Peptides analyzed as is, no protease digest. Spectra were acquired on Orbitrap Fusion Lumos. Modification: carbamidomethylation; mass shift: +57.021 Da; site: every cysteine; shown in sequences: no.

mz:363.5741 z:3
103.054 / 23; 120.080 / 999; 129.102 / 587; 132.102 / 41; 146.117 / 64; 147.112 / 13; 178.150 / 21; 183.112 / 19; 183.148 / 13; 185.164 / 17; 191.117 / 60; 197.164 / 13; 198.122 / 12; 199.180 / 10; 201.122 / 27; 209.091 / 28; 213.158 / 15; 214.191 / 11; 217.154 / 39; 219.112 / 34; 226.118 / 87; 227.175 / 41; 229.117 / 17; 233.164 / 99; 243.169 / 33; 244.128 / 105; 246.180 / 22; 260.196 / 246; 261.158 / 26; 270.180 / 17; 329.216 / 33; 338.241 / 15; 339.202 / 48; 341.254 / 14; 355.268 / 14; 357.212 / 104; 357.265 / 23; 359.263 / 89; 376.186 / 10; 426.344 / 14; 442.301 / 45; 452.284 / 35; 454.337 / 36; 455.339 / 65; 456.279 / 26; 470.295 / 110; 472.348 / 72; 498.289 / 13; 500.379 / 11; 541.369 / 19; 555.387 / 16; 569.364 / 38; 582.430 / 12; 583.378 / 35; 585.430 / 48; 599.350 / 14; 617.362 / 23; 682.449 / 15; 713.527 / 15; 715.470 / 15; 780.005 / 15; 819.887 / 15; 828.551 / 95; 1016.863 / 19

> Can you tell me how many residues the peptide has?
Its length is 9 residues.

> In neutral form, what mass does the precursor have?
1087.700 Da, the result of (m/z minus 1.00728) times 3.

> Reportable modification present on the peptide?
Modifications to report: none.

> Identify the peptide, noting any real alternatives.
FLDKILVKL, probability 99%

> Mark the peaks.
132.102 y(1) | 260.196 y(2) | 359.263 y(3) | 472.348 y(4) | 585.430 y(5) | 713.527 y(6) | 357.265 y(6)^2 | 828.551 y(7) | 261.158 b(2) | 376.186 b(3) | 617.362 b(5) | 243.169 y(2)-NH3 | 341.254 y(3)-H2O | 454.337 y(4)-H2O | 244.128 b(4)-NH3^2 | 599.350 b(5)-H2O | 357.212 b(6)-NH3^2 | 233.164 a(2) | 185.164 int(LV-CO) | 199.180 int(IL-CO) | 201.122 int(LD-CO) | 213.158 int(LV) | 227.175 int(IL) | 229.117 int(LD) | 355.268 int(KIL) | 470.295 int(LDKI) | 120.080 F immonium

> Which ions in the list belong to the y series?
y1, y2, y3, y4, y5, y6 and y7.

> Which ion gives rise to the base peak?
m/z 120.080 is due to F immonium, that is, the immonium ion of phenylalanine.